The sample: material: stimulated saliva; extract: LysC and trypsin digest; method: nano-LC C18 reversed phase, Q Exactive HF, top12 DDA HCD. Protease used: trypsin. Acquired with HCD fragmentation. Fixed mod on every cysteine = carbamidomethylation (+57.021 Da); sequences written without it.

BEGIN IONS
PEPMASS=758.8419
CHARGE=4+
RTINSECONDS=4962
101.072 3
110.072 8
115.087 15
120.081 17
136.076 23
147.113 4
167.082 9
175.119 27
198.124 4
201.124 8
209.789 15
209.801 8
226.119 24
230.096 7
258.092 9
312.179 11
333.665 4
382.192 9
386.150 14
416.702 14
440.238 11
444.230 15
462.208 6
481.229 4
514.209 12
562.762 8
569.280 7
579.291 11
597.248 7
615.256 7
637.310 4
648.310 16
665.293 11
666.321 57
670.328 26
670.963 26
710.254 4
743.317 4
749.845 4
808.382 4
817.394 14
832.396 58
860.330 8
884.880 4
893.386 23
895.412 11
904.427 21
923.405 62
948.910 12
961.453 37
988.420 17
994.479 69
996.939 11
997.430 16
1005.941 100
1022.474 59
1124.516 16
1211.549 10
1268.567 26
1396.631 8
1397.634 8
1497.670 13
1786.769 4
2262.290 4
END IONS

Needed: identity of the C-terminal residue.
Residue: arginine (R).

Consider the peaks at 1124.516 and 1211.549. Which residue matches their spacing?
The spacing of 87.033 matches serine (S), whose residue mass is 87.032.

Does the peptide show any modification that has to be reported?
Negative.

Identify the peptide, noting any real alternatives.
SRTSFSPCVPQCQTQGSYGSFTEQHR
Conf.: high, 99%
Other contenders: nothing close

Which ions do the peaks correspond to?
101.072 (imm. Q); 110.072 (imm. H); 120.081 (imm. F); 136.076 (imm. Y); 175.119 (y1); 198.124 (internal PQ-CO); 226.119 (internal PQ); 230.096 (internal PC-CO); 258.092 (internal PC); 312.179 (y2); 333.665 (b6(2+)); 382.192 (b7(2+)); 386.150 (internal PQC); 440.238 (y3); 462.208 (b8(2+)); 481.229 (y8(2+)); 514.209 (internal PQCQ); 562.762 (y9(2+)); 569.280 (y4); 579.291 (b5); 615.256 (internal PQCQT); 648.310 (b6-H2O); 666.321 (b6); 670.328 (y5); 670.963 (y17(3+)); 743.317 (internal PQCQTQ); 817.394 (y6); 884.880 (y15-NH3(2+)); 893.386 (y15(2+)); 895.412 (a8); 904.427 (y7); 923.405 (b8); 948.910 (y16-NH3(2+)); 961.453 (y8); 994.479 (a9); 996.939 (y17-H2O(2+)); 997.430 (y17-NH3(2+)); 1005.941 (y17(2+)); 1022.474 (b9); 1124.516 (y9); 1211.549 (y10); 1268.567 (y11); 1396.631 (y12); 1397.634 (y12 M+1); 1497.670 (y13)

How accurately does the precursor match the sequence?
The calculated m/z is 758.8398, so the error is +2.8 ppm.

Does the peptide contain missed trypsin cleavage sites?
Missed cleavages: 1; C-terminal to R2.

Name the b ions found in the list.
b5, b6, b7, b8 and b9.

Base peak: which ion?
The signal at m/z 1005.941 is annotated y17(2+): the last 17 residues (PQCQTQGSYGSFTEQHR), charge 2+.